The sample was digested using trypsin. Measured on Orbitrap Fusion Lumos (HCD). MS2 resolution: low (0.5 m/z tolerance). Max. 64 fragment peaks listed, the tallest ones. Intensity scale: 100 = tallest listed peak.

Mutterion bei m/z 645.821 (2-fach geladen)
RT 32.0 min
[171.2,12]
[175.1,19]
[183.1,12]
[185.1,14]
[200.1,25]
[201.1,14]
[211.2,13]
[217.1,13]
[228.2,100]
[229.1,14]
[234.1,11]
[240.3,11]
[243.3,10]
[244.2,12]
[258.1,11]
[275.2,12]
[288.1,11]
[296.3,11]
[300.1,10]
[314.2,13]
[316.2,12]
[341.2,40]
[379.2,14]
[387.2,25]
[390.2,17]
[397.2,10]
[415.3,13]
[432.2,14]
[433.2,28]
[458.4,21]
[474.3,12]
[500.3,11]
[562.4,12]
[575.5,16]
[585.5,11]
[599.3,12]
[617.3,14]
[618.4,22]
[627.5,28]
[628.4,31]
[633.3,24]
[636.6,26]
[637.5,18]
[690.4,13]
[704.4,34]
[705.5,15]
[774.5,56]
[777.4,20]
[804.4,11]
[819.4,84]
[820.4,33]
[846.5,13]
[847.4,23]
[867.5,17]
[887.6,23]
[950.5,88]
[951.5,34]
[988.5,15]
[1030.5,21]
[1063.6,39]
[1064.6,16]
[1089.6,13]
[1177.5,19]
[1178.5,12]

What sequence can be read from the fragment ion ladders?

Precursor m/z 645.821 at 2+ works out to 1289.627 Da neutral mass.

The y ions, taken from the C-terminus, build up from water plus a proton (19.018):
y2 275.2: +256.2 = perhaps K/Q + K/Q
y4 433.2: +158.0 = tentatively A + S, or G + T, order unknown
y5 562.4: +129.2 = E
y6 633.3: +70.9 = A
y7 704.4: +71.1 = A
y8 819.4: +115.0 = D
y9 950.5: +131.1 = M
y10 1063.6: +113.1 = L/I
y11 1177.5: +113.9 = N
From the final y ion to the full peptide (MH+): 113.1 = L/I

b series, read from the N-terminus, starting from a proton (1.007):
b2 228.2: +227.2 = tentatively A + R, or K/Q + V, or L/I + N, order unknown
b3 341.2: +113.0 = L/I

Putting the steps together: LNLMDAAE{158.0}{256.2}. This is not a full sequence. L = Leu or Ile.

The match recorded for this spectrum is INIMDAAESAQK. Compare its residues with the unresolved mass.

- SA: calculated 158.069, observed 158.0
- QK: calculated 256.154, observed 256.2
Its calculated mass is 1289.629 Da, and the precursor gives 1289.627.

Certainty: firm
Assignments:
200.1,a2
211.2,b2-NH3
228.2,b2
258.1,y2-NH3
275.2,y2
341.2,b3
415.3,y4-H2O
433.2,y4
562.4,y5
633.3,y6
704.4,y7
705.5,y7 isotope
819.4,y8
820.4,y8 isotope
950.5,y9
951.5,y9 isotope
988.5,a10
1063.6,y10
1064.6,y10 isotope
1177.5,y11
1178.5,y11 isotope